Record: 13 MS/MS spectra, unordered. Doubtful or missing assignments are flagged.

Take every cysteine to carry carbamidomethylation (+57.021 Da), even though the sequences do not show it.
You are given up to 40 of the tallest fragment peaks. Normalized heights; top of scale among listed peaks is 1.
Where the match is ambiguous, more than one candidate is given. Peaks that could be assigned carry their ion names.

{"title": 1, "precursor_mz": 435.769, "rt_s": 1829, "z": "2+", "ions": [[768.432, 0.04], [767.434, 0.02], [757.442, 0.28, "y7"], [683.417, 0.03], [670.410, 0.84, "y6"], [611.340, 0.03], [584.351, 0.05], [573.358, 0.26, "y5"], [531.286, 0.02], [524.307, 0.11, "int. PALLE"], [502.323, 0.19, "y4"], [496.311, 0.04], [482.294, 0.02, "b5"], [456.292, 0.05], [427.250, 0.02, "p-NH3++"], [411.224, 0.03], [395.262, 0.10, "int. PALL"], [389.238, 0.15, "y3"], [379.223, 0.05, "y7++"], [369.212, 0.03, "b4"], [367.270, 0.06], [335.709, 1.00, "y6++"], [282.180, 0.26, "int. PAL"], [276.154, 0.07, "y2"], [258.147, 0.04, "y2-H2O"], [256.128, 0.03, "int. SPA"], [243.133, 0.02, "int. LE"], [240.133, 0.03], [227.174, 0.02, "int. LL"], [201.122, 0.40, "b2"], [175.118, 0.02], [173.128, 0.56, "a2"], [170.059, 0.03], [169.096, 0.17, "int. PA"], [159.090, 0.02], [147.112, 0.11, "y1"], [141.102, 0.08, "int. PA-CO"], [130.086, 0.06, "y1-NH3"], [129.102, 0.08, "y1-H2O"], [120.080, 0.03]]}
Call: ISPALLEK (secure)
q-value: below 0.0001
Protein: Probable S-adenosylmethionine synthase 1 (sams-1, O17680)
Organism: Caenorhabditis elegans

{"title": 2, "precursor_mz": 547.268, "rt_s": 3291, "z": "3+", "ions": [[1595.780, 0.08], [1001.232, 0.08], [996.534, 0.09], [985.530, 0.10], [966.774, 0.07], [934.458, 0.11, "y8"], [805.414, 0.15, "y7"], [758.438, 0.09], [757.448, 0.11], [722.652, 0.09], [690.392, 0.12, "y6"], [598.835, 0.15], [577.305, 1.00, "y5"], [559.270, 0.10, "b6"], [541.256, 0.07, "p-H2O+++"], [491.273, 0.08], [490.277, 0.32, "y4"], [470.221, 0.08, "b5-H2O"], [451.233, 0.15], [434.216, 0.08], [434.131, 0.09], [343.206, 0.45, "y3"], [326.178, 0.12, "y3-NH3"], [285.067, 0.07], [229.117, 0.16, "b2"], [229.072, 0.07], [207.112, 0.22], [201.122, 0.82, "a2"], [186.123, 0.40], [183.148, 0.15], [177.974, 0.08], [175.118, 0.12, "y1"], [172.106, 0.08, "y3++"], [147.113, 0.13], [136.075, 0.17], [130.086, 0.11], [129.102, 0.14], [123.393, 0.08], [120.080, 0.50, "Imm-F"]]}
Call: DLGTTAFEDISFPAR (secure)
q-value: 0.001
Protein: C-type lectin domain-containing protein 87 (clec-87, Q9XVS3)
Organism: Caenorhabditis elegans

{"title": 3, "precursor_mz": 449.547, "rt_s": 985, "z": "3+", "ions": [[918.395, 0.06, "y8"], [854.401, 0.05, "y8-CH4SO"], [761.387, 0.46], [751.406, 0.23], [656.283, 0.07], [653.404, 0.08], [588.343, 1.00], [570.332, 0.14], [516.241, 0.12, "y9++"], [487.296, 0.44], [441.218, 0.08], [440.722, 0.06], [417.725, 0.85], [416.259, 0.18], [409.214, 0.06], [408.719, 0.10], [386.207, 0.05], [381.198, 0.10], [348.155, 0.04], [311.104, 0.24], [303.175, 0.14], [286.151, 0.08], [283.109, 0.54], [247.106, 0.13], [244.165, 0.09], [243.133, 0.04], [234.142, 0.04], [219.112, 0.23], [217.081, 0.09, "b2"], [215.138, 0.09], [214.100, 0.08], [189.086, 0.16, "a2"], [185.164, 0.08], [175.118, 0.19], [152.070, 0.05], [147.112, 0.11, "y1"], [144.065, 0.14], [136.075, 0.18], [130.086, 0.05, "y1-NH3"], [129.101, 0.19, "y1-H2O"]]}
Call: DTVIEM(ox)AHDTAK (probable)
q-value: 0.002
Protein: Vacuolar protein sorting-associated protein 16 homolog (vps-16, Q11182)
Organism: Caenorhabditis elegans

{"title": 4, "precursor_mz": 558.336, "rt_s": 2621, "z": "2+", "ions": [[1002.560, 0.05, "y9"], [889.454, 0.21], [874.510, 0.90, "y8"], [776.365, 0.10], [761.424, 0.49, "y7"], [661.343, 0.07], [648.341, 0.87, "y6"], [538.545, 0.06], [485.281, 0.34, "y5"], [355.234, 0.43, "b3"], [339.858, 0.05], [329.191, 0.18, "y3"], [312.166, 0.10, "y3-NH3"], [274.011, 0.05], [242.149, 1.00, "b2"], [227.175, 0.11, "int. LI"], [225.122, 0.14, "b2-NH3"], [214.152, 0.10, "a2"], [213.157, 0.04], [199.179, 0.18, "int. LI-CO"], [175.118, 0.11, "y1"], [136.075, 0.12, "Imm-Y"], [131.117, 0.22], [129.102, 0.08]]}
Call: IQLIYGVPGR (probable)
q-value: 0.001
Protein: Domain of unknown function DB domain-containing protein (CELE_F26G1.5, Q19830)
Organism: Caenorhabditis elegans

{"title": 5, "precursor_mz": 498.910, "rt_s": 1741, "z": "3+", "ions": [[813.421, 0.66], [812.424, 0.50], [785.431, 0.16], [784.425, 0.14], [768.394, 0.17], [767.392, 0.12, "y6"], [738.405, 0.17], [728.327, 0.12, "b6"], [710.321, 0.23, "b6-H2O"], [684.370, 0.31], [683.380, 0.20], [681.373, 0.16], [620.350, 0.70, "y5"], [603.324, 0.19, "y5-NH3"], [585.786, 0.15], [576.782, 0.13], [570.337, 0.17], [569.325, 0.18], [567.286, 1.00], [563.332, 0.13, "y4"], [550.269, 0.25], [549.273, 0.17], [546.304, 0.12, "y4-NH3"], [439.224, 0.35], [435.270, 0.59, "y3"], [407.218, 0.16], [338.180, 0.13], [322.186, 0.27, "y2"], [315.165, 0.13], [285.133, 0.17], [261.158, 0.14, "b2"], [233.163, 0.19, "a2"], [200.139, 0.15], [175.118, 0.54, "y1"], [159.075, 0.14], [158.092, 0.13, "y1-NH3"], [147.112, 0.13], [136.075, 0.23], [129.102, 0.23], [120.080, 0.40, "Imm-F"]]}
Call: IFHNESM(ox)GQLFR (secure)
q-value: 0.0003
Protein: Ribose-phosphate pyrophosphokinase N-terminal domain-containing protein (CELE_W04G3.5, Q23166)
Organism: Caenorhabditis elegans

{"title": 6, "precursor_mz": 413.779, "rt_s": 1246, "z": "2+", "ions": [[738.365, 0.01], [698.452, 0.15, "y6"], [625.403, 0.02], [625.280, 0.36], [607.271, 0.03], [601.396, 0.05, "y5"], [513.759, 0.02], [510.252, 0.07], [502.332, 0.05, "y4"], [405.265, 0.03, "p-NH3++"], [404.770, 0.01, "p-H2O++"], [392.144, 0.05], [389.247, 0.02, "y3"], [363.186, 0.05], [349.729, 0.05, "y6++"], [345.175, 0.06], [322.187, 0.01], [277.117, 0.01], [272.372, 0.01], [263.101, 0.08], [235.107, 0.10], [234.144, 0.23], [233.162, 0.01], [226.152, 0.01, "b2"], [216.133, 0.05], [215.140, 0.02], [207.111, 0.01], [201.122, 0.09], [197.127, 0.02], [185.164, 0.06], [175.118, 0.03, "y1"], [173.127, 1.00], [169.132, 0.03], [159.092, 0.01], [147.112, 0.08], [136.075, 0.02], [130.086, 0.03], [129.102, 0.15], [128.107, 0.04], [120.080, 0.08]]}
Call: KPVLTLR (probable)
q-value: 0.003
Protein: Oxysterol-binding protein (obr-4, O01686)
Organism: Caenorhabditis elegans

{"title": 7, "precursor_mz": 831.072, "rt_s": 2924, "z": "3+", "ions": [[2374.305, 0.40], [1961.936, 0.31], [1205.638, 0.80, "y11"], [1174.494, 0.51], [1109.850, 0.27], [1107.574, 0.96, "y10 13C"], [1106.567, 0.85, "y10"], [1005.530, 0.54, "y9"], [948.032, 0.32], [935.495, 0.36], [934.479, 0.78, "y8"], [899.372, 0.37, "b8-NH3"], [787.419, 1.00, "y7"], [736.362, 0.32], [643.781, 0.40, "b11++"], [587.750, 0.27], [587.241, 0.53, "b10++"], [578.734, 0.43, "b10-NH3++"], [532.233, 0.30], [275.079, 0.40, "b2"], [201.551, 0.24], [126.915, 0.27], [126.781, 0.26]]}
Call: NCDTKPAEEQIVTAFPDVITDK (probable)
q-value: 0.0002
Protein: Probable protein phosphatase 2C T23F11.1 (ppm-2, P49596)
Organism: Caenorhabditis elegans

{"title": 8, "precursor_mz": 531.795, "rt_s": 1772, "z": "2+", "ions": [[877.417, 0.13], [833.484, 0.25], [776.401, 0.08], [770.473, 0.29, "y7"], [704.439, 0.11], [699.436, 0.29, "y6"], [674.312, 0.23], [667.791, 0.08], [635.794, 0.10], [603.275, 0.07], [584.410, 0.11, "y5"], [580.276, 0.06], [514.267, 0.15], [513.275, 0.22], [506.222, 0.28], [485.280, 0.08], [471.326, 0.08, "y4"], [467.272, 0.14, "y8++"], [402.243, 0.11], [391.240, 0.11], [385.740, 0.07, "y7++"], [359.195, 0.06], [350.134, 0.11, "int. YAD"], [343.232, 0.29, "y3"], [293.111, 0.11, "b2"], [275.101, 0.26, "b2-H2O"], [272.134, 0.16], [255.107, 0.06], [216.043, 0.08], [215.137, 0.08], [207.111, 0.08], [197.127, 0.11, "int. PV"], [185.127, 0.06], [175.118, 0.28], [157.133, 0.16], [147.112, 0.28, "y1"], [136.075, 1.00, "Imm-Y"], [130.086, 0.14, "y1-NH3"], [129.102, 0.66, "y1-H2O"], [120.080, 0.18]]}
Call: (ac)-SYADLKPVK (secure)
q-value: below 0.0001
Protein: C2H2-type domain-containing protein (hinf-1, O45494)
Organism: Caenorhabditis elegans

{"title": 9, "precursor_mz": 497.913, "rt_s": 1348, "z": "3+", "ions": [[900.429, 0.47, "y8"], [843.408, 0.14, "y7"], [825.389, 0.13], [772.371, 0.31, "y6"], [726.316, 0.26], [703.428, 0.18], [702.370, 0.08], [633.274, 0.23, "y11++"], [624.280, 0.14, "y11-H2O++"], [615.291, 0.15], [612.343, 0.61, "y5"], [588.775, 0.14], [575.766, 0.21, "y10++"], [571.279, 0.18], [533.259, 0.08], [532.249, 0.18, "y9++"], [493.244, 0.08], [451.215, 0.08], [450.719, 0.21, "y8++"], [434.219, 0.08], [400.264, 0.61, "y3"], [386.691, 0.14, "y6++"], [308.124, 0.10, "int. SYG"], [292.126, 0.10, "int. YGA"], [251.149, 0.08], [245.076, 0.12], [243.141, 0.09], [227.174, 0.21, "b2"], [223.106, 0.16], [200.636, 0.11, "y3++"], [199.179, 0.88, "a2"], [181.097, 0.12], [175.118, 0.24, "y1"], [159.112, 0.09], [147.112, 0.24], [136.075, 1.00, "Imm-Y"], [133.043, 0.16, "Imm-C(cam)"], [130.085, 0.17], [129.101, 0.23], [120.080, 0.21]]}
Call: LLDSYGACPDPKR (secure)
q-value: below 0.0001
Protein: HTH OST-type domain-containing protein (lotr-1, A5Z2T6)
Organism: Caenorhabditis elegans

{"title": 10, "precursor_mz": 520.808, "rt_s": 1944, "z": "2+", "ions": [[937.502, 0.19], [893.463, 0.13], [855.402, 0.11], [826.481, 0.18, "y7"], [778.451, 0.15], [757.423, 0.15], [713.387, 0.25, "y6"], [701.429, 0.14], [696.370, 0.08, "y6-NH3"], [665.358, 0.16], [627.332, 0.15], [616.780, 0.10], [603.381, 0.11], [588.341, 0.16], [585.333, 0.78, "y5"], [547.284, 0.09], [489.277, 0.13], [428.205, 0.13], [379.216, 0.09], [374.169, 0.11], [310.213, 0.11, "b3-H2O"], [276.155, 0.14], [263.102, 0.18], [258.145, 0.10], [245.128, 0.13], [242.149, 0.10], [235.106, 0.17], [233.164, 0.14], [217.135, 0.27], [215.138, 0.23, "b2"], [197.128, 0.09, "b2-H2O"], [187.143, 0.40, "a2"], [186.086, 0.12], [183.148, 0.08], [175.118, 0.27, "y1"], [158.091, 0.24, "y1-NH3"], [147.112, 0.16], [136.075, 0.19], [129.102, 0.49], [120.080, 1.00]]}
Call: LTIQPAIER (secure)
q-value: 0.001
Protein: Small ribosomal subunit protein mS39 (let-630, Q9N584)
Organism: Caenorhabditis elegans

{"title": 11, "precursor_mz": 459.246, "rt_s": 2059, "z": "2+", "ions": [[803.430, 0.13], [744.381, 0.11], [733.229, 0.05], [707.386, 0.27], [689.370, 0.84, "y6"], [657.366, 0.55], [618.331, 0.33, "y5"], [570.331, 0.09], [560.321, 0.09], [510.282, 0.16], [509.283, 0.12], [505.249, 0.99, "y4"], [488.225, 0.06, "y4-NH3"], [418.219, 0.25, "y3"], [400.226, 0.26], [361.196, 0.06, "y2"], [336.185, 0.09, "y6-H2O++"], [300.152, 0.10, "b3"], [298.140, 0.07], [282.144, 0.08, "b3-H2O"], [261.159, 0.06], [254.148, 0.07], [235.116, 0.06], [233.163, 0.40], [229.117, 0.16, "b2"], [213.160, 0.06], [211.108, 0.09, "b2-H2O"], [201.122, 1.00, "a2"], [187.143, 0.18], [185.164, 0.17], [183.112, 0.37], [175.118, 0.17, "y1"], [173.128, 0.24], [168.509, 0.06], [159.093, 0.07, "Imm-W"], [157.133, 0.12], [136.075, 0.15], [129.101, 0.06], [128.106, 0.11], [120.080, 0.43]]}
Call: EVALSGWR (secure)
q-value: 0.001
Protein: Inactive angiotensin-converting enzyme-related protein (acn-1, Q18581)
Organism: Caenorhabditis elegans

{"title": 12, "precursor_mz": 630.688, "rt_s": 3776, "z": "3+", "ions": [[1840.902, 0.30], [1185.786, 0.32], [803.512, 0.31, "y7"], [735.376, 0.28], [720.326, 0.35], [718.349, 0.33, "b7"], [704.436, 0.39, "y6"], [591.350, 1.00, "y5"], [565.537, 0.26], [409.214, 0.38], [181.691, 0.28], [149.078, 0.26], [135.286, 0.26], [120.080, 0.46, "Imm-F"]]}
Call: ISAGNQFVQAAVLPFLSK (uncertain)

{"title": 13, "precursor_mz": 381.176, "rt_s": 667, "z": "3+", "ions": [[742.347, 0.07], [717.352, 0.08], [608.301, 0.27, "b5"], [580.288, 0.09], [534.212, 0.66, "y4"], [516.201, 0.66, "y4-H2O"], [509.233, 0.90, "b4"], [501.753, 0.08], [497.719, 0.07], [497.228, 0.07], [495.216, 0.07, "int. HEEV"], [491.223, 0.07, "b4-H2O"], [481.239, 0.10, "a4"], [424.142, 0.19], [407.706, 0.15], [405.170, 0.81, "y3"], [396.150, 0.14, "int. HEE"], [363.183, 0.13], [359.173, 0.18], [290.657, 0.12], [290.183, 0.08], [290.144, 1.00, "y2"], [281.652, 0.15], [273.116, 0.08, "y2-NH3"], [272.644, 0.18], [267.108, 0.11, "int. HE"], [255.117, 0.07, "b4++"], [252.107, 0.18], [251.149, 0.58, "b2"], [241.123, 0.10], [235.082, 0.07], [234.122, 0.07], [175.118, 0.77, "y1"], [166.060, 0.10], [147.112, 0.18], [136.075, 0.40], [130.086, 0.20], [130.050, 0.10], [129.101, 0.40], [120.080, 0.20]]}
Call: LHEEVEDDR (secure)
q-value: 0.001
Protein: Putative H/ACA ribonucleoprotein complex subunit 4 (dkc-1, O17919)
Organism: Caenorhabditis elegans

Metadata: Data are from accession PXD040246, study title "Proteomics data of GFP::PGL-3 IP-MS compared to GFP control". The specimen is from Caenorhabditis elegans. Experimental condition: material: embryos; treatment: heat stress (26 °C); extract: GFP-Trap immunoprecipitation. Proteolysis was carried out with trypsin. MS2 spectra: HCD, acquired on Orbitrap Exploris 480.